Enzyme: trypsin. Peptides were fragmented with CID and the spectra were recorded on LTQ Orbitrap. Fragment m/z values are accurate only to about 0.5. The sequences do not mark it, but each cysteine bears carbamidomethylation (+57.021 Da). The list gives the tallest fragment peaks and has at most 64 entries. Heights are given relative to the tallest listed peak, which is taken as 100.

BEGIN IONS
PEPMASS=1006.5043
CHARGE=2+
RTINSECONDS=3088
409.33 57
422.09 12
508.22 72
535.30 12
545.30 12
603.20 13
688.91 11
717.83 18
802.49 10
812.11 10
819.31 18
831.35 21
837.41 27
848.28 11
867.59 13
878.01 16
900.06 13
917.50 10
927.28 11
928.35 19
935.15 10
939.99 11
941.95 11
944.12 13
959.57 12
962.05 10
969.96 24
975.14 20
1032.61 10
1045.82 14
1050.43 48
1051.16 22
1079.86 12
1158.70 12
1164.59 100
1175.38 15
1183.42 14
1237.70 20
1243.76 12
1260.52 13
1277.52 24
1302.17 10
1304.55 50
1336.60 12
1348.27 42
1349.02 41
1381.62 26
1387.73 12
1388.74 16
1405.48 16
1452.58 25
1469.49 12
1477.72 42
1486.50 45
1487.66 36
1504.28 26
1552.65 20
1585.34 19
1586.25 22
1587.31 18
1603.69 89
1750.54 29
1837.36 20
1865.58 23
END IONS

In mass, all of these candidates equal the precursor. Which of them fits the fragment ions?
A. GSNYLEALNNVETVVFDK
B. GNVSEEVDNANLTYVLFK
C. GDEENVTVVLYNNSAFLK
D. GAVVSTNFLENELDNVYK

Which one? A, GSNYLEALNNVETVVFDK. The matched b and y ions number 19 for A, 3 for B, 3 for C and 3 for D.

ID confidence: 99%
Peaks accounted for:
  409.33 y3
  508.22 y4
  837.41 y7
  1050.43 y9
  1164.59 y10
  1277.52 y11
  1348.27 y12
  1477.72 y13
  422.09 b4
  535.30 b5
  848.28 b8
  1175.38 b11
  1304.55 b12
  1405.48 b13
  1603.69 b15
  819.31 y7-H2O
  1260.52 y11-NH3
  831.35 b8-NH3
  1486.50 b14-H2O
  1487.66 b14-H2O isotope